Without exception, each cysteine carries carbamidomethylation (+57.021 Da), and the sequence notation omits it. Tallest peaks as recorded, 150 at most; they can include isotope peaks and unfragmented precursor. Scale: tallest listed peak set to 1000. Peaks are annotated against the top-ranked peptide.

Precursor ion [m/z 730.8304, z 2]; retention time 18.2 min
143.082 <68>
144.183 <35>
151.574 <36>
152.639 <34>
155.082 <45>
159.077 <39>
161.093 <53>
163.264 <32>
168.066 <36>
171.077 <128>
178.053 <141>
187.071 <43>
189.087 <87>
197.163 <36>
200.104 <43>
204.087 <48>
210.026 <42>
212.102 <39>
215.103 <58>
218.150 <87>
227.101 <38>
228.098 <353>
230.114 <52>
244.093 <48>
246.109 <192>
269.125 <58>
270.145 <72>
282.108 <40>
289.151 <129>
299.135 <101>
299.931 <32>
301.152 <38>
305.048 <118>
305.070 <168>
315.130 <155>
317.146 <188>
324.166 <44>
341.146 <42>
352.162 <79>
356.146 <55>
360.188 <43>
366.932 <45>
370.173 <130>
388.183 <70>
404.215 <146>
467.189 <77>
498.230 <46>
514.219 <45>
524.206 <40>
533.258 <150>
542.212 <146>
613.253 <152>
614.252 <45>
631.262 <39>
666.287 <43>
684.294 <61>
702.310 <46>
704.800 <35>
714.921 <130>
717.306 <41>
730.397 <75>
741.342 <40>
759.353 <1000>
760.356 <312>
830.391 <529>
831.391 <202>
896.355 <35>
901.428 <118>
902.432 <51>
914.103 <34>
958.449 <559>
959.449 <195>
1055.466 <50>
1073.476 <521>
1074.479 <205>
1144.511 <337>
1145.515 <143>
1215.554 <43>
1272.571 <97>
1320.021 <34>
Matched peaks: y(2) 218.150, y(4) 404.215, y(5) 533.258, y(7) 759.353, y(8) 830.391, y(9) 901.428, y(10) 958.449, y(11) 1073.476, y(12) 1144.511, y(13) 1215.554, y(14) 1272.571, b(2) 189.087, b(3) 246.109, b(4) 317.146, b(5) 388.183, b(9) 702.310, y(7)-H2O 741.342, y(11)-H2O 1055.466, b(2)-H2O 171.077, b(3)-H2O 228.098, b(4)-H2O 299.135, b(5)-H2O 370.173, b(8)-H2O 613.253, b(9)-H2O 684.294, a(2) 161.093, a(4) 289.151, a(5) 360.188, int(AA) 143.082, int(TG) 159.077, int(AD) 187.071, int(GAA) 200.104, int(TGA-H2O) 212.102, int(PE) 227.101, int(TGA) 230.114, int(ADG) 244.093, int(TGAA) 301.152, int(GAAD) 315.130, int(PEE) 356.146, int(PEEGE) 542.212, b(8)-H2O 13C 614.252, y(7) 13C 760.356, y(8) 13C 831.391, y(9) 13C 902.432, y(10) 13C 959.449, y(11) 13C 1074.479, y(12) 13C 1145.515
ID: STGAADGAAPEEGEAK, firm, 99%
Modifications: none | Theoretical neutral mass: 1459.6427 Da | Intensity explained: 79% | Bond coverage: 11 of 15 | Specificity: one end was not made by the enzyme | Order taken from the database: S1-T2, P10-E11, G13-E14, A15-K16

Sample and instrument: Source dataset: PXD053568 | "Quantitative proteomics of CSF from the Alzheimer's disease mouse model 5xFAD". The sample was obtained from Mus musculus. Experimental condition: material: cerebrospinal fluid. The sample was digested using trypsin. Mass spectrometer Q Exactive HF, fragmentation HCD.